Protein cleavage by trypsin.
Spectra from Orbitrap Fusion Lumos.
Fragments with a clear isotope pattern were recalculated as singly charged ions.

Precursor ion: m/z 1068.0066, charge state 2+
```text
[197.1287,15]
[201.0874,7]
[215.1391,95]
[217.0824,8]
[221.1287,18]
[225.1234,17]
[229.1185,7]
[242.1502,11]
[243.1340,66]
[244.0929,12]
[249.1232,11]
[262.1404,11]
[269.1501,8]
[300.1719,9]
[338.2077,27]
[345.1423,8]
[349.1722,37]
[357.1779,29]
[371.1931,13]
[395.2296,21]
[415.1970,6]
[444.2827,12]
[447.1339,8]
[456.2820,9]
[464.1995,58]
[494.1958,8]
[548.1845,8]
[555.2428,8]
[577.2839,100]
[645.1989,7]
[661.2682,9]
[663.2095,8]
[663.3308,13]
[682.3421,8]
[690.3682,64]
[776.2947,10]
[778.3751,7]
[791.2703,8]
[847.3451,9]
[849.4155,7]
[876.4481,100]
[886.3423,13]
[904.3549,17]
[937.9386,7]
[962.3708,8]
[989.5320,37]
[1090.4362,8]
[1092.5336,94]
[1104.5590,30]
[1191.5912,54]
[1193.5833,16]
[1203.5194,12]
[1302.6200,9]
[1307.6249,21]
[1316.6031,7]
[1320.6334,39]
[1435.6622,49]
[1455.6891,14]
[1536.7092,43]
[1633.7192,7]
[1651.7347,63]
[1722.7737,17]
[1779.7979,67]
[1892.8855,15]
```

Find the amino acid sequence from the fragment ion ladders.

A neutral mass of 2133.999 Da follows from the precursor at m/z 1068.0066 with charge 2+.

The y series is read from the C-terminus and starts from water plus a proton (19.018):
y2 262.1404: +243.1226 = possibly D + K, or R + S (order not shown)
y3 349.1722: +87.0318 = S
y4 464.1995: +115.0273 = D
y5 577.2839: +113.0844 = L/I
y6 690.3682: +113.0843 = L/I
y7 876.4481: +186.0799 = W
y8 989.5320: +113.0839 = L/I
y9 1104.5590: +115.0270 = D
y10 1191.5912: +87.0322 = S
y11 1320.6334: +129.0422 = E
y12 1435.6622: +115.0288 = D
y13 1536.7092: +101.0470 = T
y14 1651.7347: +115.0255 = D
y15 1722.7737: +71.0390 = A
y16 1779.7979: +57.0242 = G
y17 1892.8855: +113.0876 = L/I
Intact peptide (MH+) less the final y ion: 242.12 = possibly E + L/I, or K + N, or N + Q (order not shown)

What the steps support is [242.12 Da]LGADTDESDLWLLDS[243.1226 Da]; they leave the rest open. I and L are not distinguished.

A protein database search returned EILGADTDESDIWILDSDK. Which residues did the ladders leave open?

242.12 = EI (calculated 242.127)
243.1226 = DK (calculated 243.122)
Whole peptide: calculated 2133.995 Da, measured 2133.999.

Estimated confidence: 0.99
Peak assignments: 215.1391 is a2, 217.0824 is int. DT, 225.1234 is b2-18, 229.1185 is int. DI, 242.1502 is int. LGA, 243.1340 is b2, 244.0929 is int. GAD, 262.1404 is y2, 300.1719 is int. IW, 338.2077 is b3-18, 345.1423 is int. GADT, 349.1722 is y3, 357.1779 is int. LGAD, 395.2296 is b4-18, 415.1970 is int. DIW, 447.1339 is int. DESD, 464.1995 is y4, 577.2839 is y5, 682.3421 is b7-18, 690.3682 is y6, 876.4481 is y7, 937.9386 is y17-18^2+, 989.5320 is y8, 1104.5590 is y9, 1191.5912 is y10, 1302.6200 is y11-18, 1320.6334 is y11, 1435.6622 is y12, 1536.7092 is y13, 1633.7192 is y14-18, 1651.7347 is y14, 1722.7737 is y15, 1779.7979 is y16, 1892.8855 is y17